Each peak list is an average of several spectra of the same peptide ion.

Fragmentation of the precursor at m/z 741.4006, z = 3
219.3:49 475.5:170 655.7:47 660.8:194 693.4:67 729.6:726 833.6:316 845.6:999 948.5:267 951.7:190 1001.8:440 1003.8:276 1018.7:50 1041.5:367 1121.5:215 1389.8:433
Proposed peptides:
#1 [iTRAQ8plex]-AGAEVIGISGDDSASHK[iTRAQ8plex] 0.90
Elemental formula: C80[13C]14H156N26[15N]2O33 | Explained intensity: 61% | Backbone bonds with an ion: 4 of 16 | Organism: Arabidopsis thaliana
Peak identities: 660.8 is y10++; 729.6 is y4-NH3 or b13-H2O++; 833.6 is y5; 845.6 is b6; 948.5 is y6; 1389.8 is b12

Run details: The sample is from Arabidopsis thaliana. Fragmentation was done with CID. Low-resolution MS/MS; allow 0.5 m/z on fragment masses.